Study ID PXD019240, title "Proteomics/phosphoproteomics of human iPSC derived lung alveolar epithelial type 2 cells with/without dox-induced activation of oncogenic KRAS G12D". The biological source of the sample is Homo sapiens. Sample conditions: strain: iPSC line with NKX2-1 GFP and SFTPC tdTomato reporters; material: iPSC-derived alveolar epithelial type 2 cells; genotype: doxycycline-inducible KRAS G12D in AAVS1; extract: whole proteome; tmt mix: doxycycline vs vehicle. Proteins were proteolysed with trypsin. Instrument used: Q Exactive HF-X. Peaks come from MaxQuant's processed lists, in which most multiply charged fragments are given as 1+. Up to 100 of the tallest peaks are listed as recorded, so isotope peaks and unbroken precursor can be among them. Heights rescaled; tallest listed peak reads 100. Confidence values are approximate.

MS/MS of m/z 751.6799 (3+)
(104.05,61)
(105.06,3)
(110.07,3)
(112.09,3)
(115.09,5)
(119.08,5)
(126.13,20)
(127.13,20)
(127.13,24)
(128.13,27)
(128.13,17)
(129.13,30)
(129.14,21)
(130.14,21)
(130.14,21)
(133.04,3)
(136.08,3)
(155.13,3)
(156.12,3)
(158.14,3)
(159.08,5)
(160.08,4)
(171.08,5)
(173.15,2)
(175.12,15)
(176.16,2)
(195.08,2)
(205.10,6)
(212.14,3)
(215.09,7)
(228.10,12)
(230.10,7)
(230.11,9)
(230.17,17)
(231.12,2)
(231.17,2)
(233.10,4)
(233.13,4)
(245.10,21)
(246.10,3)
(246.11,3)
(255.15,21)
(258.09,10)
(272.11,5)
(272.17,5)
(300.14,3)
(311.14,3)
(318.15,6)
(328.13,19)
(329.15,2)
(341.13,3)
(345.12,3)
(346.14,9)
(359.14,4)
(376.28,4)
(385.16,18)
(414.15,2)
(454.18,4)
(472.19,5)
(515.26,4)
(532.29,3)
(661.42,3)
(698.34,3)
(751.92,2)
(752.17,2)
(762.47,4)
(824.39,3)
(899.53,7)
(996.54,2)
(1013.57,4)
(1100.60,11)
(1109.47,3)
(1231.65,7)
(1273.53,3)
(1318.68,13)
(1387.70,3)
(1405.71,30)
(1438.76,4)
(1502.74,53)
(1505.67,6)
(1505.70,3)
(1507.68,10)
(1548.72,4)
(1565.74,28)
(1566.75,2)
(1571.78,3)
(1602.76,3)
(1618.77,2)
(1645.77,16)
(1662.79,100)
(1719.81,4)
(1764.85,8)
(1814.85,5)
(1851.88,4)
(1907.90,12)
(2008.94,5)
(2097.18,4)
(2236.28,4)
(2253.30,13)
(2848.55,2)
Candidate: [Acetyl]-AMTGSTPC[Carbamidomethyl]SSMSNHTK[TMT6plex]ER
Confidence: high
PTMs: acetylation on the N-terminus, carbamidomethylation on C8 and a TMT 6/10/11-plex tag on K16; Bonds covered: 13 of 17; Protein match: Serine/threonine-protein kinase 38 (STK38, Q15208); Taxon: Homo sapiens; Precursor neutral mass: 2252.018 Da; Residues whose order the peaks leave open: A1-M2, G4-T6, K16-E17
Identified fragments: 175.12 y1; 661.42 y3; 762.47 y4; 899.53 y5; 1013.57 y6; 1100.60 y7; 1231.65 y8; 1318.68 y9; 1405.71 y10; 1565.74 y11; 1662.79 y12; 1907.90 y15; 2008.94 y16; 245.10 b2; 346.14 b3; 996.54 y6-NH3; 1387.70 y10-H2O; 1548.72 y11-NH3; 1645.77 y12-NH3; 328.13 b3-H2O; 385.16 b4-H2O; 472.19 b5-H2O; 318.15 a3; 159.08 int TG; 205.10 int MT-CO; 215.09 int MT-H2O; 228.10 int TGS-H2O; 230.10 int PC[Carbamidomethyl]-CO; 233.10 int MT; 246.11 int TGS; 258.09 int PC[Carbamidomethyl]; 341.13 int TPC[Carbamidomethyl]-H2O; 345.12 int PC[Carbamidomethyl]S; 359.14 int TPC[Carbamidomethyl]; 104.05 immonium M; 110.07 immonium H; 112.09 immonium R-NH3; 133.04 immonium C(cam); 230.17 tag ion; 126.13 reporter; 127.13 reporter; 127.13 reporter; 128.13 reporter; 128.13 reporter; 129.13 reporter; 129.14 reporter; 130.14 reporter; 130.14 reporter; 105.06 immonium M isotope; 231.17 tag ion isotope; 246.10 b2 isotope; 1566.75 y11 isotope